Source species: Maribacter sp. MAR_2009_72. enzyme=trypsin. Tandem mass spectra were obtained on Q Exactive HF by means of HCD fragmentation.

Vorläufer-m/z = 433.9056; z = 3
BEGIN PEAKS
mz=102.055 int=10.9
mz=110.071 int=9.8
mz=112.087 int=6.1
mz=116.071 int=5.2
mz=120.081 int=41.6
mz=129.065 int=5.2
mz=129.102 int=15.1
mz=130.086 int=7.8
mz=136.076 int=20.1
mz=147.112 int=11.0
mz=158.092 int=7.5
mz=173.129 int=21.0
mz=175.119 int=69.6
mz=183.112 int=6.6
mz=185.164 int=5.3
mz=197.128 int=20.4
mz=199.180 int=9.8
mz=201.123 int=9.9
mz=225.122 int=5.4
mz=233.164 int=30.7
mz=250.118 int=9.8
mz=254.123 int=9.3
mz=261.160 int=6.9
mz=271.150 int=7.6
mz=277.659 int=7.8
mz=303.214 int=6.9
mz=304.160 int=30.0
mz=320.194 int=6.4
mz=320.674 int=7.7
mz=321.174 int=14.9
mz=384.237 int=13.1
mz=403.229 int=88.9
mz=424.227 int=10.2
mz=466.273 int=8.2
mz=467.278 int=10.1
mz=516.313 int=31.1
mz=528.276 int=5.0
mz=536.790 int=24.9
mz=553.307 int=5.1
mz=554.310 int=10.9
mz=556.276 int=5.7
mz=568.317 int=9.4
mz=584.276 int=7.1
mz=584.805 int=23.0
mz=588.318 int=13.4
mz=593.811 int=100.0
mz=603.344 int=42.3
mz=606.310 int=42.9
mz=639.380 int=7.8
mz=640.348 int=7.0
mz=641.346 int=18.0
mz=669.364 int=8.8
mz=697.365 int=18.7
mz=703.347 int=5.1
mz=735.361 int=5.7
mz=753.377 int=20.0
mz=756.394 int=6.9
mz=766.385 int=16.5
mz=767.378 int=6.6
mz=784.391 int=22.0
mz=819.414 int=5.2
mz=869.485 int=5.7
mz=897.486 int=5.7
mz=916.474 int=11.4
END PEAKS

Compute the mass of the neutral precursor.
The m/z less the proton mass (1.00728), all multiplied by 3, is 1298.695 Da.

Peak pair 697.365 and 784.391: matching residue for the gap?
A difference of 87.026 is observed; it matches serine (S), residue mass 87.032.

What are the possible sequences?
LNRPSESLVER [confident]

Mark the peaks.
102.06 is imm E, 112.09 is imm R-NH3, 158.09 is y1-NH3, 173.13 is int(SL-CO), 175.12 is y1, 183.11 is int(SL-H2O), 201.12 is int(SL), 271.15 is int(NR), 304.16 is y2, 384.24 is b3, 403.23 is y3, 516.31 is y4, 528.28 is y9-NH3 2+, 536.79 is y9 2+, 568.32 is b5, 584.81 is y10-H2O 2+, 593.81 is y10 2+, 603.34 is y5, 669.36 is a6, 697.37 is b6, 756.39 is a7, 766.39 is b7-H2O, 767.38 is b7-NH3, 784.39 is b7, 819.41 is y7, 869.49 is a8, 897.49 is b8, 916.47 is y8

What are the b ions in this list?
b3, b5, b6, b7 and b8.

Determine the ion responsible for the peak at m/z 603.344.
m/z 603.344 represents y5, namely the last 5 residues (SLVER), charge 1+.

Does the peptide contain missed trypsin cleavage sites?
No missed cleavages.